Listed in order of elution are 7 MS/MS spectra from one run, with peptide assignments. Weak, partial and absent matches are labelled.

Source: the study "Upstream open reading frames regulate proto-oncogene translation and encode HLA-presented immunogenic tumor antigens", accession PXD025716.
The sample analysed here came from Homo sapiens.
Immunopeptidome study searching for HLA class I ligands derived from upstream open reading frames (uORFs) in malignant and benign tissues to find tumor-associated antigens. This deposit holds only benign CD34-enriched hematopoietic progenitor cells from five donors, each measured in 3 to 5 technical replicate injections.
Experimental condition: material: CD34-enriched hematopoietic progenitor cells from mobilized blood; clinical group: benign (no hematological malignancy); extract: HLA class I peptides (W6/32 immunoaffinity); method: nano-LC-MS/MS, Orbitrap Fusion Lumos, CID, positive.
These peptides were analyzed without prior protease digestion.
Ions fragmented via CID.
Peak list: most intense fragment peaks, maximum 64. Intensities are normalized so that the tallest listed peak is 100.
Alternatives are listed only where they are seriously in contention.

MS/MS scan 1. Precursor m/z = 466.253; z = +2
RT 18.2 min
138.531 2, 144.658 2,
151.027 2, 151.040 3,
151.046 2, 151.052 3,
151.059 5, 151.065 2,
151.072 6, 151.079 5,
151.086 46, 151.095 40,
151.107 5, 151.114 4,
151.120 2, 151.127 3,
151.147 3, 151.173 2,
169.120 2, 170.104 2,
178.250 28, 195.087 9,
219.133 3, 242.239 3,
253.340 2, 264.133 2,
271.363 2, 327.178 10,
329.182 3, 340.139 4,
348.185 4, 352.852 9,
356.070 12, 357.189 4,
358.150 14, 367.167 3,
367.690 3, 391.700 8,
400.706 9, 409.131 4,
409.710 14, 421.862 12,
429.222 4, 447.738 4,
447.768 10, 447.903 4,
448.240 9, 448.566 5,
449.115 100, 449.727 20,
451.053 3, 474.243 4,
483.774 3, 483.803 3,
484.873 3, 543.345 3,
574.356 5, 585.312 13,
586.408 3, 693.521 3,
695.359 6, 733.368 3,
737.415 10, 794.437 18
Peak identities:
ion	m/z
b2	195.087
y2	219.133
y3-H2O	329.182
b3-H2O	340.139
b6-H2O++	348.185
b6++	357.189
b3	358.150
b7-H2O++	391.700
b7++	400.706
y5	574.356
b5	585.312
b6-H2O	695.359
y6	737.415
y7	794.437
Possible sequences:
  HGYVKQSL (95%)
Source protein: Glutathione S-transferase LANCL1 (LANCL1, O43813)
Protein positions: 89-96

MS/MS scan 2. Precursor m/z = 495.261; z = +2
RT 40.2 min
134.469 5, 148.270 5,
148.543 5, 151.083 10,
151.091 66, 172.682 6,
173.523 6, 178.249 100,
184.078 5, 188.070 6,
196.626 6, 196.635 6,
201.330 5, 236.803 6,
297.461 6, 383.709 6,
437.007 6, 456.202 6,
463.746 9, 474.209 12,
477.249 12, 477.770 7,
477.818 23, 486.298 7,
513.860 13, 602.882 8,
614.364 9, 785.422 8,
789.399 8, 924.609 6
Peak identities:
ion	m/z
b6	614.364
b8	785.422
y7	789.399
Possible sequences:
  VTSRGIGNW (85%)
Source protein: Sortilin-related receptor (SORL1, Q92673)
Protein positions: 1726-1734

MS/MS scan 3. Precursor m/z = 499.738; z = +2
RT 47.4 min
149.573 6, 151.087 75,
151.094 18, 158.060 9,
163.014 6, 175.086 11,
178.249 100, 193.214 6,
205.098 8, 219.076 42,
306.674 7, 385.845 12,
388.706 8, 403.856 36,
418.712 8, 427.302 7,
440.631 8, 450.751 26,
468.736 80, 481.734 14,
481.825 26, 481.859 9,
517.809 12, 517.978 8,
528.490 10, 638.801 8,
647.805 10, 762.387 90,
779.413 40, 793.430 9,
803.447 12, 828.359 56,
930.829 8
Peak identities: no assignments
Possible sequences: no confident match

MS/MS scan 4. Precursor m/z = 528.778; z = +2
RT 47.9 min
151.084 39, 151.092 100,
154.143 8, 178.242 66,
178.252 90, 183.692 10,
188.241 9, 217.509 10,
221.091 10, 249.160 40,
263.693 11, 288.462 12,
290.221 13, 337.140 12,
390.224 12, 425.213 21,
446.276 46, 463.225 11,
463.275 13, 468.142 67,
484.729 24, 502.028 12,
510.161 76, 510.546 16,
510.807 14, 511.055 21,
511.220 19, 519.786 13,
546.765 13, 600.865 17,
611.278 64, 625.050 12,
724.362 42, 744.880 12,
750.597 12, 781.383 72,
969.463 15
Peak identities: no assignments
Possible sequences: no peptide assigned

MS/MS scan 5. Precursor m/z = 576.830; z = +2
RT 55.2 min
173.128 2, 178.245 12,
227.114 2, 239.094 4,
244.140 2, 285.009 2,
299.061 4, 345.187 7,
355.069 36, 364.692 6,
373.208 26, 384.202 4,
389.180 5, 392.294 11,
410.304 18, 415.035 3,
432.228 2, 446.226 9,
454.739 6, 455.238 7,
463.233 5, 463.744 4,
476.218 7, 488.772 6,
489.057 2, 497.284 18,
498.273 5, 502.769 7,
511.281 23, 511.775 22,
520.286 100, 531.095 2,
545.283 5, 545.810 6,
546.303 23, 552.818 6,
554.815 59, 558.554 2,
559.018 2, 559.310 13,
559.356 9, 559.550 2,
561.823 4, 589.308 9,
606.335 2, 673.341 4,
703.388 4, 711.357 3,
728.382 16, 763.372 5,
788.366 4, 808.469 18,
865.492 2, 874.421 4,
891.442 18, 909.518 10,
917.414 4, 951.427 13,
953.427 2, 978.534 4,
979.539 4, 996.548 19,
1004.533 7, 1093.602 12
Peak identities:
ion	m/z
b2-NH3	227.114
b2	244.140
b3	345.187
b6-NH3++	364.692
b6++	373.208
b7-NH3++	446.226
b7++	454.739
b7++ isotope	455.238
b8-NH3++	502.769
b8++	511.281
b5	589.308
b6-NH3	728.382
y6	808.469
b7-NH3	891.442
y7	909.518
y8-H2O	978.534
y8-H2O isotope	979.539
y8	996.548
b8-NH3	1004.533
Possible sequences:
  RSTPFRYLL (99%)
Source protein: Proteasome assembly chaperone 2 (PSMG2, Q969U7)
Protein positions: 135-143

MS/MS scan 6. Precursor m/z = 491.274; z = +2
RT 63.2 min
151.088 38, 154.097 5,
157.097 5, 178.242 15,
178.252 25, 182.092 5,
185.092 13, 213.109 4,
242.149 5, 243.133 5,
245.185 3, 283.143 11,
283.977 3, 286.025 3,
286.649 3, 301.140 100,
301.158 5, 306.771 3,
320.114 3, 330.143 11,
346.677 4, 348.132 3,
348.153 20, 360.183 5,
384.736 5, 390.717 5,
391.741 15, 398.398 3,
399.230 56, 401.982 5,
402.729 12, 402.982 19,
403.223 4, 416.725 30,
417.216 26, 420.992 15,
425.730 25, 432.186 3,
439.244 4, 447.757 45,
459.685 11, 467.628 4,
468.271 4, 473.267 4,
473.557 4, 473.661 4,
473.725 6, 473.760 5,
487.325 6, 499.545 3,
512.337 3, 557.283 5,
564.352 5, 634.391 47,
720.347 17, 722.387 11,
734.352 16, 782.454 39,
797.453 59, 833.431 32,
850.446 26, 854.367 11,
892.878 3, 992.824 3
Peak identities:
ion	m/z
a2	157.097
b2	185.092
y2-H2O	242.149
y2-NH3	243.133
b3-H2O	330.143
b3	348.153
y6-NH3++	390.717
y6++	399.230
b7-H2O++	416.725
b7-NH3++	417.216
b7++	425.730
y7-NH3++	439.244
y7++	447.757
y4	487.325
y5	634.391
b6	722.387
y6	797.453
b7	850.446
Possible sequences:
  SPYFKVQL (95%)
Source protein: Pre-mRNA-splicing factor 38B (PRPF38B, Q5VTL8)
Protein positions: 69-76

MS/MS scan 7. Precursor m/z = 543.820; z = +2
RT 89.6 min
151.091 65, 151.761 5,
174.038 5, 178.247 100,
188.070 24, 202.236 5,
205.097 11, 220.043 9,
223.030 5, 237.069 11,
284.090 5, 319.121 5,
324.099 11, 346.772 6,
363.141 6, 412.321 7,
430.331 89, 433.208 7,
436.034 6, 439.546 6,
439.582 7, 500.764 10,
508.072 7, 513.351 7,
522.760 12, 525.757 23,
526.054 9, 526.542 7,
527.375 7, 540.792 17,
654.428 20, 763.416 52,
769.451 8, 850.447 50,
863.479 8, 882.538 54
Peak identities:
ion	m/z
y1	205.097
y3	433.208
b6	654.428
b7	769.451
b8	882.538
Possible sequences:
  RSLLAIDLW (65%)